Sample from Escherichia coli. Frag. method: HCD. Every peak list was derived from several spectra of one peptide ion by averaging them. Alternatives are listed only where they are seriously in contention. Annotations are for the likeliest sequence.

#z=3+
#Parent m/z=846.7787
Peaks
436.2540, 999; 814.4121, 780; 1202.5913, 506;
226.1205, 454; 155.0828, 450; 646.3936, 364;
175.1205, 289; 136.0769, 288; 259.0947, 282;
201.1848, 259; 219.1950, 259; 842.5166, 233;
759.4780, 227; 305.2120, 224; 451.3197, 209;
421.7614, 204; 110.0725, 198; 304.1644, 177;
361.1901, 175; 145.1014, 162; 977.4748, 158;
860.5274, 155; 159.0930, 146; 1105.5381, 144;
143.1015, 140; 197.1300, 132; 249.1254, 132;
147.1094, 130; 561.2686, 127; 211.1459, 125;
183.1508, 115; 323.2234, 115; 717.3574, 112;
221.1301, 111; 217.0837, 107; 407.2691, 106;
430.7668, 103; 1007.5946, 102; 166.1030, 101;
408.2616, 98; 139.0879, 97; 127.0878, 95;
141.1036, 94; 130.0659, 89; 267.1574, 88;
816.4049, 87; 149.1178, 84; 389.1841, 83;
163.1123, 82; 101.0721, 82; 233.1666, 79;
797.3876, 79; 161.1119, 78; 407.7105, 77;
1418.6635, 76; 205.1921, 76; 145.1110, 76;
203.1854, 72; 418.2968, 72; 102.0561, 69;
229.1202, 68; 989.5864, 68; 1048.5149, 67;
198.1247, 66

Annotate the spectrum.
175.1205 y1 +R; 304.1644 y2 +E; 561.2686 y5 +GAE; 717.3574 y7 +GV; 814.4121 y8 +P; 407.7105 y8++; 977.4748 y9 +Y; 1048.5149 y10 +A; 1105.5381 y11 +G; 1202.5913 y12 +P; 1418.6635 y14 +DT; 436.2540 b1 +[iTRAQ8plex]-M; 646.3936 b3 +PI; 759.4780 b4 +I; 860.5274 b5 +T; 1007.5946 b6 +F; 797.3876 y8-NH3; 842.5166 b5-H2O; 989.5864 b6-H2O; 408.2616 a1; 127.0878 internal PG-CO; 155.0828 internal PG; 183.1508 internal PI-CO; 211.1459 internal PI; 217.0837 internal DT; 221.1301 internal TF-CO; 226.1205 internal PGA; 229.1202 internal ID; 249.1254 internal TF; 259.0947 internal EE; 389.1841 internal PGAY; 102.0561 Imm-E; 136.0769 Imm-Y; 305.2120 tag ion

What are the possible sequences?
{"[iTRAQ8plex]-MPIITFIDTPGAYPGVGAEER": 0.99}